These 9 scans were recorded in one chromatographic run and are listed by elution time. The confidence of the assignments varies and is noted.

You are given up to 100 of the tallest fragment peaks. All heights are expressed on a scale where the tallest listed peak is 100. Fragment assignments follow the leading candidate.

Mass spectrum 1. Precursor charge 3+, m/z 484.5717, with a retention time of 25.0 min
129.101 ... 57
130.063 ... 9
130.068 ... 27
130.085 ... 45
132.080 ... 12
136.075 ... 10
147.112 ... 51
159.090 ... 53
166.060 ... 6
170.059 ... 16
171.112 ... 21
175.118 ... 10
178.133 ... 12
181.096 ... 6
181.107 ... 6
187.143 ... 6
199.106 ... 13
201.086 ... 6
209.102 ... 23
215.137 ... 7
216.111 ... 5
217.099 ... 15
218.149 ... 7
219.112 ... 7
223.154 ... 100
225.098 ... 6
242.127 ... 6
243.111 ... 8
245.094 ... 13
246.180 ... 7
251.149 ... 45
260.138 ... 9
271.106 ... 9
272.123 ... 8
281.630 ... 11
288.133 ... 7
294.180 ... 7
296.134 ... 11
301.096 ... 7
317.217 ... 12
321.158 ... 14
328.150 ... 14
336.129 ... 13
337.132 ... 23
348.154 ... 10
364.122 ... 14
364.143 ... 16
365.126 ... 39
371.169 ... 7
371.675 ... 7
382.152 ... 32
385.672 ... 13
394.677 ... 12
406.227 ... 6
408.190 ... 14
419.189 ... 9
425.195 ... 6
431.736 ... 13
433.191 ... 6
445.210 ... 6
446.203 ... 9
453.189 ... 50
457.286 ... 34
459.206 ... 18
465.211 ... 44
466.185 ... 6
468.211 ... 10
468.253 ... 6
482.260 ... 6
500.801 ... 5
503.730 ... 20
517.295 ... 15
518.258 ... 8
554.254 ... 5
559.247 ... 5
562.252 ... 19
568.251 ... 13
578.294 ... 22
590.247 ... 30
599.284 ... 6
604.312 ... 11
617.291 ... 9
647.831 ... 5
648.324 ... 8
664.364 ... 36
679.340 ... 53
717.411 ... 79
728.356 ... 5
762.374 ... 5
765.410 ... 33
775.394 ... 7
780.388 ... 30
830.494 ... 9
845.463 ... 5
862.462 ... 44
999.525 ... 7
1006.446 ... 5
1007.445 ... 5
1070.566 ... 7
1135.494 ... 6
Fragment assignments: 129.101 is y1-H2O; 130.068 is a1; 130.085 is y1-NH3; 147.112 is y1; 217.099 is a2; 245.094 is b2; 246.180 is y2; 272.123 is internal AEA; 296.134 is internal SHA; 317.217 is y3; 348.154 is internal FAE; 364.143 is b3-H2O; 382.152 is b3; 385.672 is b7-H2O++; 394.677 is b7++; 419.189 is internal FAEA; 425.195 is a4; 431.736 is y8++; 433.191 is internal SHAH; 453.189 is b4; 459.206 is b8-H2O++; 468.211 is b8++; 503.730 is b9++; 517.295 is y5; 559.247 is b10-H2O++; 562.252 is a5; 568.251 is b10++; 590.247 is b5; 604.312 is y11++; 617.291 is internal PTFAEA; 647.831 is y12++; 664.364 is y6; 765.410 is y7; 862.462 is y8; 999.525 is y9; 1006.446 is b9; 1007.445 is b9 iso1; 1070.566 is y10; 1135.494 is b10
Shortlist:
  (+26)-MSHAHPTFAEAVK (fairly confident, 85%)
Intensity explained: 43% | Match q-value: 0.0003 | Precursor neutral mass: 1450.693 Da

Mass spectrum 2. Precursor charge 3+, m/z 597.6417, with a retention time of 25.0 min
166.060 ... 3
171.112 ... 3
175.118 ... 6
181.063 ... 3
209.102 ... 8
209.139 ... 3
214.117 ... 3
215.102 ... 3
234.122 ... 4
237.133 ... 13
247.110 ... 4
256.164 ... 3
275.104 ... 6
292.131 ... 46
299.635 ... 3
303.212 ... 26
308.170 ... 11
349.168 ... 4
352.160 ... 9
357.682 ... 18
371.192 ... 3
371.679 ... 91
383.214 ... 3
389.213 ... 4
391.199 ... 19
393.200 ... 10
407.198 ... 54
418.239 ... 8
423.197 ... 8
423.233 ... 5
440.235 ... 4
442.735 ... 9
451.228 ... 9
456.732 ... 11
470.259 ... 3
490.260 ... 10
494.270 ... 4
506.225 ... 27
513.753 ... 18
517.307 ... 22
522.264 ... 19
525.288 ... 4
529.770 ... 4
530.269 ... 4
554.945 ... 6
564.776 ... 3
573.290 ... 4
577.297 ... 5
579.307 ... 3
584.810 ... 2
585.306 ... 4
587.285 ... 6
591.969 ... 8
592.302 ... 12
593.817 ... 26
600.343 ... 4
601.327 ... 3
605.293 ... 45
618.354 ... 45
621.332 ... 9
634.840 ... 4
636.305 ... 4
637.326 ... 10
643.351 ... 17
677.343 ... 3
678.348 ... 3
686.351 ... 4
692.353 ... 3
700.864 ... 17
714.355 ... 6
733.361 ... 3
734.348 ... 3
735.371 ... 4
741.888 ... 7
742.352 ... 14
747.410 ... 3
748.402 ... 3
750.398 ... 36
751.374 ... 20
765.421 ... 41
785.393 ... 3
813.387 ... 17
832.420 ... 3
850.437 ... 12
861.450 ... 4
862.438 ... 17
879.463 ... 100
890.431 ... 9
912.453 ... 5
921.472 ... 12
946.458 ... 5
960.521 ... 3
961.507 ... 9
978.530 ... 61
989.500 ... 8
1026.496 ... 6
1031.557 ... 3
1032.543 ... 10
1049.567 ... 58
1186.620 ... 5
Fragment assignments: 171.112 is internal AV; 209.102 is internal HA; 209.139 is internal VH-CO; 214.117 is internal VN; 215.102 is internal VD; 237.133 is internal VH; 275.104 is b2-NH3; 292.131 is b2; 303.212 is y2; 308.170 is internal VHA; 352.160 is internal DVH; 371.679 is b6++; 383.214 is y6++; 391.199 is b3; 407.198 is b7++; 418.239 is y3; 423.197 is internal DVHA; 440.235 is y7++; 451.228 is internal VDVH; 456.732 is b8++; 506.225 is b4; 513.753 is b9++; 517.307 is y4; 525.288 is y9++; 577.297 is a5; 584.810 is y10-H2O++; 585.306 is y10-NH3++; 587.285 is b10++; 591.969 is parent-NH3+++; 592.302 is parent-NH3+++ iso1; 593.817 is y10++; 600.343 is y5-H2O; 601.327 is y5-NH3; 605.293 is b5; 618.354 is y5; 634.840 is y11-NH3++; 643.351 is y11++; 692.353 is y12-NH3++; 700.864 is y12++; 714.355 is a6; 741.888 is y13-NH3++; 742.352 is b6; 747.410 is y6-H2O; 748.402 is y6-NH3; 750.398 is y13++; 765.421 is y6; 785.393 is a7; 813.387 is b7; 861.450 is y7-H2O; 862.438 is y7-NH3; 879.463 is y7; 912.453 is b8; 960.521 is y8-H2O; 961.507 is y8-NH3; 978.530 is y8; 1026.496 is b9; 1031.557 is y9-H2O; 1032.543 is y9-NH3; 1049.567 is y9; 1186.620 is y10
Shortlist:
  M(diox)KVDVHAVNFTVDRK (fairly confident, 90%)
Intensity explained: 81% | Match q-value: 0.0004 | Precursor neutral mass: 1789.903 Da

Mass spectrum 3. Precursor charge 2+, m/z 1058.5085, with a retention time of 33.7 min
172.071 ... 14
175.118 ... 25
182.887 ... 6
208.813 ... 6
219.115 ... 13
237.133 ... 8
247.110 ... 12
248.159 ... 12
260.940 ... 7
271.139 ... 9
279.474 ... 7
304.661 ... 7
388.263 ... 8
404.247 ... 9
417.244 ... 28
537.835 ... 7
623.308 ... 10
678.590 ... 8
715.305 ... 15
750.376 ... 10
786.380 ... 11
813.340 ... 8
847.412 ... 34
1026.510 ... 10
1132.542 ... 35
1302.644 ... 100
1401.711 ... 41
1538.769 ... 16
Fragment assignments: 175.118 is y1; 219.115 is a2; 237.133 is internal HV; 247.110 is b2; 417.244 is y3; 715.305 is b6; 750.376 is b7-CH4SO; 847.412 is y7; 1026.510 is parent-CH4SO++; 1132.542 is y10; 1302.644 is y12; 1401.711 is y13; 1538.769 is y14
Shortlist:
  M(ox)VETTHVGIGIDTAE(me)DLER (leaning, 80%)
  M(ox)VETTHVGIGIDTAED(me)LER (doubtful, 5%)
Precursor neutral mass: 2115.002 Da

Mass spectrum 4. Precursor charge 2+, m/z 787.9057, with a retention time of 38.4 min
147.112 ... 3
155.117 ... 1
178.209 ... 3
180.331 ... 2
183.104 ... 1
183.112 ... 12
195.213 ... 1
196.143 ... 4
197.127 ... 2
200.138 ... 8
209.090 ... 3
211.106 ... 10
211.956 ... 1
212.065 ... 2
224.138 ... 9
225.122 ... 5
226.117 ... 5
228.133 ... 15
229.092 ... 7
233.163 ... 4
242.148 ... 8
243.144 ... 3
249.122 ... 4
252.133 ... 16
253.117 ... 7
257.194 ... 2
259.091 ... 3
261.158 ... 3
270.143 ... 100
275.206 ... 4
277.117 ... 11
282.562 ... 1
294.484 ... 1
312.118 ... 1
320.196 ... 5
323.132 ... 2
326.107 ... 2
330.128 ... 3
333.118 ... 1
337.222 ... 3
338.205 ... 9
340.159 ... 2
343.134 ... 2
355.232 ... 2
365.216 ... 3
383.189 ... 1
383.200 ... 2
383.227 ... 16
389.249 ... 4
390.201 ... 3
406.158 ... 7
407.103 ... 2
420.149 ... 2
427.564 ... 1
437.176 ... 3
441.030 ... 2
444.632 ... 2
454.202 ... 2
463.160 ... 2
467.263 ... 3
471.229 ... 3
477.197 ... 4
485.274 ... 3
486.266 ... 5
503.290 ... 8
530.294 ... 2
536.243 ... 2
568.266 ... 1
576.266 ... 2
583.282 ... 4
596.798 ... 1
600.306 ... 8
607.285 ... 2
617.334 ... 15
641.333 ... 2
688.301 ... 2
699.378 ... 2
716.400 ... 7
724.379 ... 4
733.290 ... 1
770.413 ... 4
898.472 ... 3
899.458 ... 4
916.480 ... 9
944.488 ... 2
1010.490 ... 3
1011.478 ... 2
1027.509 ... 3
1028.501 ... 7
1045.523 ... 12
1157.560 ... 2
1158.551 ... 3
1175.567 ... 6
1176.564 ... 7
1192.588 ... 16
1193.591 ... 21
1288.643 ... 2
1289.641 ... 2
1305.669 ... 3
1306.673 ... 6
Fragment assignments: 147.112 is y1; 200.138 is internal NI-CO; 228.133 is internal NI; 229.092 is internal NN; 233.163 is internal IF-CO; 242.148 is a2; 243.144 is internal NK; 249.122 is internal FE-CO; 252.133 is b2-H2O; 253.117 is b2-NH3; 257.194 is y2-H2O; 259.091 is internal EE; 261.158 is internal IF; 270.143 is b2; 275.206 is y2; 277.117 is internal FE; 312.118 is internal EEA-H2O; 330.128 is internal EEA; 343.134 is internal NNN; 355.232 is a3; 365.216 is b3-H2O; 383.227 is b3; 389.249 is y3; 390.201 is internal IFE; 406.158 is internal FEE; 471.229 is internal NNNK; 477.197 is internal FEEA; 486.266 is y4-NH3; 503.290 is y4; 530.294 is b4; 596.798 is y10++; 600.306 is y5-NH3; 617.334 is y5; 699.378 is y6-NH3; 716.400 is y6; 770.413 is y7-NH3; 898.472 is y8-H2O; 899.458 is y8-NH3; 916.480 is y8; 1027.509 is y9-H2O; 1028.501 is y9-NH3; 1045.523 is y9; 1175.567 is y10-NH3; 1176.564 is y10-NH3 iso1; 1192.588 is y10; 1193.591 is y10 iso1; 1288.643 is y11-NH3; 1289.641 is y11-NH3 iso1; 1305.669 is y11
Shortlist:
  (ac)-INIFEEAVNNNKK (leaning, 80%)
Precursor neutral mass: 1573.797 Da

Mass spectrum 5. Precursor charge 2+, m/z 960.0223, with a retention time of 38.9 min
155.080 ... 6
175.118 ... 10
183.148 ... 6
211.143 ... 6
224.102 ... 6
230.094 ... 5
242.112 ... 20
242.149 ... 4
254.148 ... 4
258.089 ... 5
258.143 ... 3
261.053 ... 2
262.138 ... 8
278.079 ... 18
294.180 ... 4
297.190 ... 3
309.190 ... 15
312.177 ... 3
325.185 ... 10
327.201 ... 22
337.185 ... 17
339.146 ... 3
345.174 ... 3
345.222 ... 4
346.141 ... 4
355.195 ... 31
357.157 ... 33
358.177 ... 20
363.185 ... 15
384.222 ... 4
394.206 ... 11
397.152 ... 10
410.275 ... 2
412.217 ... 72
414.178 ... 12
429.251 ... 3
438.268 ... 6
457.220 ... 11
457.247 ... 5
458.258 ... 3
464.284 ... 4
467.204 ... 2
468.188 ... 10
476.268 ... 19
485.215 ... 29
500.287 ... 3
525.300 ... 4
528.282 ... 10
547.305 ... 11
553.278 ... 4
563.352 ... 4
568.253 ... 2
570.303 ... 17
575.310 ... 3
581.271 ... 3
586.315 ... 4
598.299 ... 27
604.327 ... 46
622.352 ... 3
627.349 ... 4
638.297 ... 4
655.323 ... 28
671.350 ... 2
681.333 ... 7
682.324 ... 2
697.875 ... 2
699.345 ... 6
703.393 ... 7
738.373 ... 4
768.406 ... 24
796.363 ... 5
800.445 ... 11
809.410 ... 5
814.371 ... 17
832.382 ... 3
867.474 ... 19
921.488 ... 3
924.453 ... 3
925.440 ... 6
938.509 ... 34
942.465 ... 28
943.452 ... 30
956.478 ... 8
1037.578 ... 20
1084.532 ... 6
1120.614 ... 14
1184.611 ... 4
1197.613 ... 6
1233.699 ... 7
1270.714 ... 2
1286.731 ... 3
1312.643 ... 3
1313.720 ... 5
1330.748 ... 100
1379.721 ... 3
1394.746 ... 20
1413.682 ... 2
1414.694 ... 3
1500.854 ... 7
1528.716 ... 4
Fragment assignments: 155.080 is b2; 175.118 is y1; 224.102 is b3-H2O; 242.112 is b3; 258.143 is internal GSL; 312.177 is y2; 327.201 is a4; 337.185 is b4-H2O; 355.195 is b4; 358.177 is internal PLM(ox); 384.222 is a5; 394.206 is b5-H2O; 412.217 is b5; 457.247 is internal PLM(ox)V; 525.300 is b6; 528.282 is internal PLM(ox)VA; 581.271 is y5-NH3; 598.299 is y5; 622.352 is b7; 627.349 is internal PLM(ox)VAV; 638.297 is y6-NH3; 655.323 is y6; 697.875 is y13++; 768.406 is y7; 867.474 is y8; 921.488 is y9-NH3; 938.509 is y9; 1037.578 is y10; 1120.614 is y11-CH4SO; 1184.611 is y11; 1233.699 is y12-CH4SO; 1330.748 is y13-CH4SO; 1394.746 is y13; 1500.854 is y15-CH4SO
Shortlist:
  (+26)-AGSLGLPLM(ox)VAVIGGQTHR (fairly confident, 90%)
Intensity explained: 51% | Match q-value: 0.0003 | Precursor neutral mass: 1918.030 Da

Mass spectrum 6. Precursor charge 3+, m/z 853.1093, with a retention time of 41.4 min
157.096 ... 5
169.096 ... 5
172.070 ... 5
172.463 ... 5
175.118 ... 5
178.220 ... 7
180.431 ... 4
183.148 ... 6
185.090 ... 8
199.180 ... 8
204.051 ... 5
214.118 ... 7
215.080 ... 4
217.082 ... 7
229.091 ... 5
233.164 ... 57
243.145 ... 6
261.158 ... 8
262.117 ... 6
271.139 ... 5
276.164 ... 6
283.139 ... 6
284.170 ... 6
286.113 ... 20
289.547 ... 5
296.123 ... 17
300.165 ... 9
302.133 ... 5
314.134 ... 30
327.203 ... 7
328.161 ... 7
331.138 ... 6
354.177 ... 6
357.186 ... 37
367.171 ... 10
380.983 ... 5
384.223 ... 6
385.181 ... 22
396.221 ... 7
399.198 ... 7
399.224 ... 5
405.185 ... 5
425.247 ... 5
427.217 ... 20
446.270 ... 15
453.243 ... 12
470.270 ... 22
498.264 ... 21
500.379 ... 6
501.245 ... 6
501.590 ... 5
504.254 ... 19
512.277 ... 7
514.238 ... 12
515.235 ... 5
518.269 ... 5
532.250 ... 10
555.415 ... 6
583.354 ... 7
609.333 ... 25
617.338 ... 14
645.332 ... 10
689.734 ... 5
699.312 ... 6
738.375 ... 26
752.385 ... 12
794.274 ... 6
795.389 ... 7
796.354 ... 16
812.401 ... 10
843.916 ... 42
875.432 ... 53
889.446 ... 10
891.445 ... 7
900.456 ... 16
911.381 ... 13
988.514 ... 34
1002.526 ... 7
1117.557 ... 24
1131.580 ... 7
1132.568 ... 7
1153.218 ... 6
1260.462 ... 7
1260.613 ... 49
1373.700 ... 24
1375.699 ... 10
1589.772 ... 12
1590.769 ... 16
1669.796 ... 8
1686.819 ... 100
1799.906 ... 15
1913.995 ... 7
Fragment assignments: 157.096 is internal GV; 172.070 is internal GGG; 175.118 is y1; 185.090 is internal PS; 214.118 is internal GGV; 217.082 is internal SE; 229.091 is internal GGGG; 233.164 is a2; 243.145 is b2-H2O; 261.158 is b2; 262.117 is internal FGG; 271.139 is internal GGGV; 276.164 is y2; 296.123 is internal PSE-H2O; 314.134 is internal PSE; 327.203 is internal GGVI; 357.186 is b4-H2O; 427.217 is internal LPSE; 446.270 is y4; 515.235 is internal EIE(me)E; 609.333 is y5; 617.338 is a8; 645.332 is b8; 699.312 is internal PSEIE(me)E; 738.375 is y6; 795.389 is y13++; 843.916 is y14++; 875.432 is y7; 891.445 is y15-H2O++; 900.456 is y15++; 988.514 is y8; 1117.557 is y9; 1132.568 is b22-H2O++; 1260.613 is y10; 1373.700 is y11; 1589.772 is y13; 1590.769 is y13 iso1; 1669.796 is y14-NH3; 1686.819 is y14; 1799.906 is y15
Shortlist:
  IFGGGGGVILPSEIE(me)ELHEYGITR (leaning, 75%)
  IFGGGGGVILPSEIEE(me)LHEYGITR (doubtful, 10%)
Precursor neutral mass: 2556.306 Da

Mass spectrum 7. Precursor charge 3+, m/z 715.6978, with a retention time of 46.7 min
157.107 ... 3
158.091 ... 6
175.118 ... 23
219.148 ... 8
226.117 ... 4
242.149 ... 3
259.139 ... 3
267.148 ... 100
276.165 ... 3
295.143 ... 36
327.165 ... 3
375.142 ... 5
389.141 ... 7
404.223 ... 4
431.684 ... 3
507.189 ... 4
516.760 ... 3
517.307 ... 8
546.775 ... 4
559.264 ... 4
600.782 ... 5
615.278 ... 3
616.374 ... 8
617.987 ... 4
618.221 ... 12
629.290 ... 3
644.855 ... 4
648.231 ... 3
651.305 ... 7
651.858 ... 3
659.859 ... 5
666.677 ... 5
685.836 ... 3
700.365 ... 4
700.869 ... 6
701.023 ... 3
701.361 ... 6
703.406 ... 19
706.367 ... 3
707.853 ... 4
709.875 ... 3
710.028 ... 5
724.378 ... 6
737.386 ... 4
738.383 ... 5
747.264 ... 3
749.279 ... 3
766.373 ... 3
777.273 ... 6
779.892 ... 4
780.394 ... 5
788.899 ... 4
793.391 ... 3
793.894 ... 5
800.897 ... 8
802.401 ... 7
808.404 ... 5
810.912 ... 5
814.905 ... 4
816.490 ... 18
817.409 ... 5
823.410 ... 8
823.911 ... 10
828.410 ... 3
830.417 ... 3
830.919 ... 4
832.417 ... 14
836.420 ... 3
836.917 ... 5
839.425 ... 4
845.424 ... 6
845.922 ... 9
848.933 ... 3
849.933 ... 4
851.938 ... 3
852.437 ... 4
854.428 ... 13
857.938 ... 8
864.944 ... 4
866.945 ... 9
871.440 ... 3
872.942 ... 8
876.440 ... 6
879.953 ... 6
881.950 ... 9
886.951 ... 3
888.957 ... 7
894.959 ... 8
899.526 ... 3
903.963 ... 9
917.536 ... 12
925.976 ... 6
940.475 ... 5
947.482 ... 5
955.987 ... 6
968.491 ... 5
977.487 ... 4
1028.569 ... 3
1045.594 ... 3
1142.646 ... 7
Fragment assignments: 157.107 is y1-H2O; 158.091 is y1-NH3; 175.118 is y1; 226.117 is internal PQ; 242.149 is internal LQ; 259.139 is y2-NH3; 267.148 is a2; 276.165 is y2; 295.143 is b2; 327.165 is internal PQT; 404.223 is y3; 517.307 is y4; 616.374 is y5; 648.231 is b5; 666.677 is y17+++; 703.406 is y6; 710.028 is parent-NH3+++; 749.279 is a6; 777.273 is b6; 816.490 is y7; 876.440 is y15++; 899.526 is y8-H2O; 917.536 is y8; 925.976 is y16++; 1028.569 is y9-NH3; 1045.594 is y9; 1142.646 is y10
Shortlist:
  FFVSEEILPQTLSVLQTR, carrying a calcium ion in place of two protons (+37.947 Da) at an undetermined site (fairly confident, 90%)
Precursor neutral mass: 2144.072 Da

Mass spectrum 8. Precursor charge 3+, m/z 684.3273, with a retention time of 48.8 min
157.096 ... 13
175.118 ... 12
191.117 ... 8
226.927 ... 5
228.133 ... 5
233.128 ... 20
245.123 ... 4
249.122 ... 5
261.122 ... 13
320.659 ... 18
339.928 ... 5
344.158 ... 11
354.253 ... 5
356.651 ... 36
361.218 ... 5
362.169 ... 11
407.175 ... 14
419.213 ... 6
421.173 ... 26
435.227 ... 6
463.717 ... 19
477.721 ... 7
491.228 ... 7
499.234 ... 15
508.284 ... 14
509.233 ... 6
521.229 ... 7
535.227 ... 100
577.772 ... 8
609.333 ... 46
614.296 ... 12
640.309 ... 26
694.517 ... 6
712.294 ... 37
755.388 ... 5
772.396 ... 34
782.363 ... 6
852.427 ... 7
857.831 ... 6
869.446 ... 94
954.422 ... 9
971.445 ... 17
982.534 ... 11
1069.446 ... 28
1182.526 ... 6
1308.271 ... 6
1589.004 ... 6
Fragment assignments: 157.096 is b2; 175.118 is y1; 228.133 is b3; 233.128 is internal PY-CO; 245.123 is y2-NH3; 249.122 is internal TF; 261.122 is internal PY; 344.158 is internal PYT-H2O; 361.218 is y3; 362.169 is internal PYT; 435.227 is y7++; 508.284 is y4; 509.233 is internal PYTF; 609.333 is y5; 712.294 is b7; 772.396 is y6; 852.427 is y7-NH3; 869.446 is y7; 954.422 is b9; 982.534 is y8; 1069.446 is b10; 1182.526 is b11
Shortlist:
  GVAFALDELDIPYTFVSR plus a calcium ion in place of two protons (+37.947 Da), site not determined (fairly confident, 90%)
Precursor neutral mass: 2049.960 Da

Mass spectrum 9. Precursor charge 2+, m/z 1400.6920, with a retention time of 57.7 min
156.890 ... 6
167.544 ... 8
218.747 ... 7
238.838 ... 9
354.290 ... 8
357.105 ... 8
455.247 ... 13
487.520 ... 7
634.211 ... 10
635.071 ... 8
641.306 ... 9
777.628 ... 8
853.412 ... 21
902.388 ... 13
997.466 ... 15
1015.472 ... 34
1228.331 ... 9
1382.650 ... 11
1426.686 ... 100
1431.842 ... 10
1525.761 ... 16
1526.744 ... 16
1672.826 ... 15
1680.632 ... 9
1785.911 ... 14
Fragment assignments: 455.247 is b4; 641.306 is b6; 853.412 is y7; 902.388 is b8; 997.466 is b9-H2O; 1015.472 is b9; 1426.686 is y12; 1525.761 is y13; 1672.826 is y14; 1785.911 is y15
Shortlist:
  (ac)-LLADEGM(ox)NILFVPFLTDTQNAYTR (tentative, 40%)
Precursor neutral mass: 2799.369 Da

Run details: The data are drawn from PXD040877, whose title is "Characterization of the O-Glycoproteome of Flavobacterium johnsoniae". The sample was taken from Flavobacterium johnsoniae UW101. The sample: strain: UW101; material: soluble fraction; extract: SDS-PAGE gel bands, trypsin digest. Digestion was done with trypsin. Acquisition was done on Orbitrap Fusion Lumos.